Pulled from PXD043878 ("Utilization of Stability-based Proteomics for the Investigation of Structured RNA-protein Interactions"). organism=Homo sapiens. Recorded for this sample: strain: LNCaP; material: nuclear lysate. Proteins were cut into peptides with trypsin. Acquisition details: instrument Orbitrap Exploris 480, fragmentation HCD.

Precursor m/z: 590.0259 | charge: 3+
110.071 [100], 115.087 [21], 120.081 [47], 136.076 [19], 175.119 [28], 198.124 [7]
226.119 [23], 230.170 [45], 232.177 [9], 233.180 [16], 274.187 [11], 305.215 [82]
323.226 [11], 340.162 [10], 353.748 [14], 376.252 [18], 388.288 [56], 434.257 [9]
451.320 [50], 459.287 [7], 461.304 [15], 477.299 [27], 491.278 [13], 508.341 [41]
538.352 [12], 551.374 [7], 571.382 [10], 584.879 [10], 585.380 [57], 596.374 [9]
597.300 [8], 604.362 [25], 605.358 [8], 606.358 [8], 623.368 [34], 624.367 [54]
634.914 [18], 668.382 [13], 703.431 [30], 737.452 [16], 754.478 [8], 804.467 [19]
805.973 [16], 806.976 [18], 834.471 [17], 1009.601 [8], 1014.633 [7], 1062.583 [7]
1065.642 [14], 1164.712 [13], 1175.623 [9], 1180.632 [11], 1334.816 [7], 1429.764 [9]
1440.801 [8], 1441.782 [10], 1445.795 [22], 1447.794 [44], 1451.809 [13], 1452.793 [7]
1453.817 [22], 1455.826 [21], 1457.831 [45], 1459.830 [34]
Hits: {"[TMTpro]-EGLVMVEVRK[TMTpro]": "good"}
Modified residues: a TMTpro tag on the N-terminus and a TMTpro tag on K10; Calculated mass: 1767.0574 Da; Source protein: Staphylococcal nuclease domain-containing protein 1 (SND1, Q7KZF4); Location: 858-867; Neutral mass: 1767.056 Da; Stretches of unproven order: V6-E7, V8-R9
Annotated peaks: 305.215: whole tag | 353.748: y3²⁺ | 434.257: b1 | 451.320: y1 | 459.287: y5-NH3²⁺ | 491.278: b2 | 604.362: b3 | 703.431: b4 | 834.471: b5 | 1062.583: b7 | 1065.642: y6 | 1164.712: y7 | 1334.816: y9